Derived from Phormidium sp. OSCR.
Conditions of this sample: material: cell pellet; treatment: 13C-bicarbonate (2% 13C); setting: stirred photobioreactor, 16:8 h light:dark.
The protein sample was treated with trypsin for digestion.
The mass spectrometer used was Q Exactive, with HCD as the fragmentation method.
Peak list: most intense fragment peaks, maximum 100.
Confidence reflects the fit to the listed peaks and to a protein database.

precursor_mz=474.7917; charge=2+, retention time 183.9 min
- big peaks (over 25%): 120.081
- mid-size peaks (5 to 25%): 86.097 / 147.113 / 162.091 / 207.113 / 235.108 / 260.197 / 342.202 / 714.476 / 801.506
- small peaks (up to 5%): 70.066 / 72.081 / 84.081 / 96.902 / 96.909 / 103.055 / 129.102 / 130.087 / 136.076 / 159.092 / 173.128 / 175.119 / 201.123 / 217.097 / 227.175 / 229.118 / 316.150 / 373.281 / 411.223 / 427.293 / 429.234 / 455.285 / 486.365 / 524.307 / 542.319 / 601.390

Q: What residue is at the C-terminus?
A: Lysine, i.e. K.

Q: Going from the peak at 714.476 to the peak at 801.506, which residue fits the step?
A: For a gap of 87.030, the match is serine (S), with residue mass 87.032.

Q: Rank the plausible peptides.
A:
1. FSLDLLLK - confident

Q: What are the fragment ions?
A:
mz,ion
84.081,imm. K-NH3
86.097,imm. L/I
120.081,imm. F
129.102,y1-H2O
130.087,y1-NH3
147.113,y1
173.128,internal SL-CO
201.123,internal SL
207.113,a2
217.097,b2-H2O
227.175,internal LL
229.118,internal LD
235.108,b2
260.197,y2
316.150,internal SLD
342.202,internal LDL
373.281,y3
429.234,internal SLDL
455.285,internal LDLL
486.365,y4
601.390,y5
714.476,y6
801.506,y7

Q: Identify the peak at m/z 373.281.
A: Ion y3 is the peak at m/z 373.281: the last 3 residues (LLK), charge 1+.

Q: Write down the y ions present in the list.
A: y1, y2, y3, y4, y5, y6 and y7.

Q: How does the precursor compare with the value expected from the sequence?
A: The error is -0.3 ppm, given a calculated m/z of 474.7919.

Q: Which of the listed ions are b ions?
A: b2.